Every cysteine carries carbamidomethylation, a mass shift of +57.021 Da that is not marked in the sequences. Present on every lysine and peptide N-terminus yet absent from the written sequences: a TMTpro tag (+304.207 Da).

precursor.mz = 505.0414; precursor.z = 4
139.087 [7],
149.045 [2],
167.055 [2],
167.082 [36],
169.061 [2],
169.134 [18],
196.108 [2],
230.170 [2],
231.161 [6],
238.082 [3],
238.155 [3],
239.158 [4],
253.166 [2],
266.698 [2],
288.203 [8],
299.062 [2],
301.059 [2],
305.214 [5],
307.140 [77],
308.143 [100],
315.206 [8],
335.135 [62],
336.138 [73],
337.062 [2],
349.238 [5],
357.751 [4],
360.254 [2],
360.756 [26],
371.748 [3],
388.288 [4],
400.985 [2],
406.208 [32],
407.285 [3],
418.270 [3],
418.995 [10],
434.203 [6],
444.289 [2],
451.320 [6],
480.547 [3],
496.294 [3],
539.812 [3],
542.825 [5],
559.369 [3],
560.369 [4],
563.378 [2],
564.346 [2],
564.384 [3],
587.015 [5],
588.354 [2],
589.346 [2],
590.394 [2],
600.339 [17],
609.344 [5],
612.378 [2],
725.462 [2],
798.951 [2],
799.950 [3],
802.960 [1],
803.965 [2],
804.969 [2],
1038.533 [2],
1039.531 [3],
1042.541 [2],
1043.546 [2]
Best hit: RVS(ph)LVGADDLRK [highly likely, 90%]
Mods: phosphorylation on S3
Precursor mass error: -0.7 ppm
Intensity explained: 14%
Protein: Protein scribble homolog (SCRIB, Q14160)
Residues: 1376-1387
Protein's organism: Homo sapiens
Neutral mass: 2016.136 Da
Stretches of unproven order: V2-L4, G6-D8, L10-R11
Peak identities: {"y3++": 360.756, "b9-H3PO4++": 600.339, "b3-H3PO4++": 315.206, "y1": 451.320, "b1++": 231.161, "intact tag": 305.214, "b8-H3PO4++": 542.825, "b4-H3PO4++": 371.748, "y4++": 418.270, "y7++": 539.812, "parent-H3PO4++++": 480.547, "y2-NH3": 590.394, "y8++": 589.346}

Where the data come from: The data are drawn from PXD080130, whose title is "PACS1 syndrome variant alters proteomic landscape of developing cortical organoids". This sample is of Homo sapiens origin. Organoids were sonicated and digested with trypsin on S-Traps, then labelled in five TMTpro 16-plexes with a pooled reference channel. Peptides were split for high-pH reverse-phase fractionation (8 fractions) and Fe-NTA phosphopeptide enrichment (5 fractions), then analysed on an Orbitrap Fusion Lumos. The sample: material: cortical organoids. The peptides result from digestion with trypsin. Recorded with HCD fragmentation (instrument: Orbitrap Fusion Lumos).